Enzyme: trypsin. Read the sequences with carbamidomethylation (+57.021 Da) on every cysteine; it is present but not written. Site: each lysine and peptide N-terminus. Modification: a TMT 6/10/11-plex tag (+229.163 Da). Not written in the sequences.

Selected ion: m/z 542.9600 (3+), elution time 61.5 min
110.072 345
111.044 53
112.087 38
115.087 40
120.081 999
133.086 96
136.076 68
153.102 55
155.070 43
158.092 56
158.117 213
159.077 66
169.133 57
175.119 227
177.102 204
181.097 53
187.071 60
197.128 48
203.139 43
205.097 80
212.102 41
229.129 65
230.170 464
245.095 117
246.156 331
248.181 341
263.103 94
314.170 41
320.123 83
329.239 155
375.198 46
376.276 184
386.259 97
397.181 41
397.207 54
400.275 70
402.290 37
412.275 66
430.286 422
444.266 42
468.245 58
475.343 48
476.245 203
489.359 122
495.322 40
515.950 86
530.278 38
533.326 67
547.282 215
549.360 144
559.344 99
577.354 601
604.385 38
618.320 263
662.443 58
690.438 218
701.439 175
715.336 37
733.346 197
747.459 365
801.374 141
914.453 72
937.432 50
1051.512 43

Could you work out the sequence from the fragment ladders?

The neutral mass of the precursor (m/z 542.9600, 3+) is 1625.858 Da.

The y-ion series, read from the C-terminus, with a start of 19.018 (water plus a proton):
y1 175.119: +156.101 = R
y2 246.156: +71.037 = A
y3 375.198: +129.042 = E
y4 476.245: +101.047 = T
y5 547.282: +71.037 = A
y6 618.320: +71.038 = A
y7 733.346: +115.026 = D
y9 937.432: +204.086 = a gap (could be F + G, in either order)
What is left from the last y ion to MH+: 689.43 = an open gap

b ladder from the N-terminus, baseline proton = 1.007:
b1 329.239: +328.232 = V with the terminal +229.16
b2 430.286: +101.047 = T
b3 577.354: +147.068 = F
b4 690.438: +113.084 = L/I
b5 747.459: +57.021 = G

Across the two ladders, b 747.459 to the complement of y 733.346: 147.07 = F

This spectrum was matched to VTFLGFDAATEAR, which has a computed mass of 1625.862 Da. The masses do not tell L from I, so that choice is not read from the ladders.

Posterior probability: 99%
Peak identities: 112.087: imm R-17 | 120.081: imm F | 158.092: y1-17 | 159.077: int(DA-28) | 175.119: y1 | 177.102: int(GF-28) | 187.071: int(DA) | 205.097: int(GF) | 229.129: y2-17 | 230.170: cleaved tag | 246.156: y2 | 263.103: int(FD) | 320.123: int(GFD) | 329.239: b1 | 375.198: y3 | 402.290: a2 | 412.275: b2-18 | 430.286: b2 | 476.245: y4 | 547.282: y5 | 549.360: a3 | 559.344: b3-18 | 577.354: b3 | 618.320: y6 | 662.443: a4 | 690.438: b4 | 715.336: y7-18 | 733.346: y7 | 747.459: b5 | 937.432: y9